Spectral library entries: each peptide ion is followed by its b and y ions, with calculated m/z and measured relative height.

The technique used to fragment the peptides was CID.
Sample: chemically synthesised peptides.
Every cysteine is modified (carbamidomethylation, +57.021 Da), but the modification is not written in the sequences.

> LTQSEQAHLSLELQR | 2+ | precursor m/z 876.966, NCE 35
(303.178, 4.00) [y_2]; (416.262, 25.00) [y_3]; (430.230, 2.00) [b_4]
(498.285, 2.00) [y_8²⁺]; (545.304, 28.00) [y_4]; (559.272, 3.00) [b_5]
(597.833, 2.00) [y_10²⁺]; (658.388, 21.00) [y_5]; (662.354, 5.00) [y_11²⁺]
(669.338, 5.00) [b_12²⁺]; (687.331, 4.00) [b_6]; (705.870, 12.00) [y_12²⁺]
(745.420, 100.00) [y_6]; (758.368, 9.00) [b_7]; (769.900, 22.00) [y_13²⁺]
(820.424, 24.00) [y_14²⁺]; (858.504, 71.00) [y_7]; (895.427, 28.00) [b_8]
(995.563, 91.02) [y_8]; (1008.511, 52.98) [b_9]; (1066.600, 52.00) [y_9]
(1095.543, 13.00) [b_10]; (1194.659, 35.01) [y_10]; (1208.627, 10.00) [b_11]
(1323.702, 10.00) [y_11]; (1337.670, 18.99) [b_12]; (1410.734, 15.00) [y_12]
(1450.754, 7.00) [b_13]; (1538.792, 2.00) [y_13]; (1578.812, 8.00) [b_14]

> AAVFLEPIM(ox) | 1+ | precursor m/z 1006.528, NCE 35
(376.190, 100.00) [y_3]; (389.218, 1.00) [b_4]; (502.302, 3.00) [b_5]
(505.233, 18.99) [y_4]; (618.317, 11.00) [y_5]; (631.345, 46.00) [b_6]
(728.398, 5.00) [b_7]; (765.385, 18.99) [y_6]; (841.482, 36.01) [b_8]
(864.454, 11.00) [y_7]; (935.491, 1.00) [y_8]

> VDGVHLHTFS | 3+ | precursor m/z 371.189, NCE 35
(106.050, 1.00) [y_1]; (215.103, 9.00) [b_2]; (253.118, 4.00) [y_2]
(254.629, 2.00) [b_5²⁺]; (354.166, 2.00) [y_3]; (379.701, 3.00) [b_7²⁺]
(430.225, 16.00) [b_8²⁺]; (449.233, 52.00) [y_8²⁺]; (491.225, 1.00) [y_4]
(503.759, 26.00) [b_9²⁺]; (506.746, 100.00) [y_9²⁺]; (604.309, 2.00) [y_5]

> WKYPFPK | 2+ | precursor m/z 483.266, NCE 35
(244.166, 12.00) [y_2]; (315.182, 13.00) [b_2]; (390.226, 3.00) [y_6²⁺]
(391.234, 3.00) [y_3]; (478.245, 7.00) [b_3]; (488.287, 10.00) [y_4]
(651.350, 100.00) [y_5]; (722.366, 7.00) [b_5]; (779.445, 10.00) [y_6]
(819.419, 1.00) [b_6]

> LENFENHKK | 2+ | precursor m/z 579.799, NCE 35
(243.134, 23.33) [b_2]; (275.208, 13.33) [y_2]; (357.177, 16.66) [b_3]
(412.267, 10.00) [y_3]; (458.735, 100.00) [y_7²⁺]; (504.245, 10.00) [b_4]
(506.746, 10.00) [b_8²⁺]; (523.257, 50.00) [y_8²⁺]; (526.310, 33.33) [y_4]
(655.352, 16.66) [y_5]; (802.421, 33.33) [y_6]; (884.390, 23.33) [b_7]
(916.464, 63.33) [y_7]; (1012.485, 39.99) [b_8]; (1045.506, 6.67) [y_8]